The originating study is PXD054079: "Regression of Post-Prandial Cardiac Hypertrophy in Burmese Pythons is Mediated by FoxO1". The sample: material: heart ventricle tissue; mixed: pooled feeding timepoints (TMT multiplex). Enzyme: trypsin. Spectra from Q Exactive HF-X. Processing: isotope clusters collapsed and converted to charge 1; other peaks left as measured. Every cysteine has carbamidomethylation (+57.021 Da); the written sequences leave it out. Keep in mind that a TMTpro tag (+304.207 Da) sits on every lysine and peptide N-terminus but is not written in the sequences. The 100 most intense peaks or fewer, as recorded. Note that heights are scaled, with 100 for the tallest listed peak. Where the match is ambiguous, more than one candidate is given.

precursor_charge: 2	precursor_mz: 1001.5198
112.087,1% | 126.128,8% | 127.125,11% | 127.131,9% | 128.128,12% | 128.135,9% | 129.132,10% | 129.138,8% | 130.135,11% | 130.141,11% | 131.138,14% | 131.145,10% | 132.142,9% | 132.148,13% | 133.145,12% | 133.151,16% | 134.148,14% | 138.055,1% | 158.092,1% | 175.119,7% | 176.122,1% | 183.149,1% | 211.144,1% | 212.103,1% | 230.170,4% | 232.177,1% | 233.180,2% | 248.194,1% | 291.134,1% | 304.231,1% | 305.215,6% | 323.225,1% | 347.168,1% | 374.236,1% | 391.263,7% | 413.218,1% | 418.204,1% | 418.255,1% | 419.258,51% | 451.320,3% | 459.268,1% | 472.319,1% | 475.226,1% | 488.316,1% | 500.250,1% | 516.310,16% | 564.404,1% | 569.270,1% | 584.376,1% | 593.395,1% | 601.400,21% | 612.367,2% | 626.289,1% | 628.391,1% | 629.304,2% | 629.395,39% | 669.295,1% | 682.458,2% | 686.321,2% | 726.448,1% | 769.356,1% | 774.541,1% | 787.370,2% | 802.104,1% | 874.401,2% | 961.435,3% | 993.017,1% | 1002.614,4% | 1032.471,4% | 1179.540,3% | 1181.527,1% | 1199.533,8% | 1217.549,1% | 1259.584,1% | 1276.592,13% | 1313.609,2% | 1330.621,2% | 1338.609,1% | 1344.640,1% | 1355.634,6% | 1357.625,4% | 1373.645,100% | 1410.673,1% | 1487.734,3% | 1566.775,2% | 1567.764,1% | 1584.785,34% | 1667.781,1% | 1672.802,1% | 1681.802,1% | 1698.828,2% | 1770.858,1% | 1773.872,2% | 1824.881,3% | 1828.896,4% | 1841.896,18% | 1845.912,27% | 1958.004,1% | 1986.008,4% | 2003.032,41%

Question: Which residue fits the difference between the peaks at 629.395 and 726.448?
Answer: The step is 97.053; proline (P) has residue mass 97.053 and matches it.

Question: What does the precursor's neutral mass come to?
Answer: It comes to 2001.025 Da, via (m/z − 1.00728) × 2.

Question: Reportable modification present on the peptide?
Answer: The answer is no.

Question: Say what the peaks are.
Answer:
* 175.119 = y1 +R
* 347.168 = y3 +GD
* 418.204 = y4 +A
* 475.226 = y5 +G
* 629.304 = y7 +PG
* 686.321 = y8 +G
* 787.370 = y9 +T
* 874.401 = y10 +S
* 961.435 = y11 +S
* 1032.471 = y12 +A
* 1179.540 = y13 +F
* 1276.592 = y14 +P
* 1373.645 = y15 +P
* 419.258 = b1 +N
* 516.310 = b2 +P
* 629.395 = b3 +L
* 726.448 = b4 +P
* 158.092 = y1-NH3
* 669.295 = y8-NH3
* 769.356 = y9-H2O
* 1355.634 = y15-H2O
* 612.367 = b3-NH3
* 391.263 = a1
* 488.316 = a2
* 601.400 = a3
* 183.149 = internal PL-CO
* 211.144 = internal PL
* 212.103 = internal GPG
* 413.218 = internal PPFA
* 500.250 = internal PPFAS
* 112.087 = Imm-R-NH3
* 305.215 = whole tag
* 126.128 = tag reporter
* 127.125 = tag reporter
* 127.131 = tag reporter
* 128.128 = tag reporter
* 128.135 = tag reporter
* 129.132 = tag reporter
* 129.138 = tag reporter
* 130.135 = tag reporter
* 130.141 = tag reporter
* 131.138 = tag reporter
* 131.145 = tag reporter
* 132.142 = tag reporter
* 132.148 = tag reporter
* 133.145 = tag reporter
* 133.151 = tag reporter
* 134.148 = tag reporter
* 176.122 = y1 isotope

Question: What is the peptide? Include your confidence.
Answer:
  NPLPPFASSTGPGGAGDR, probability 99%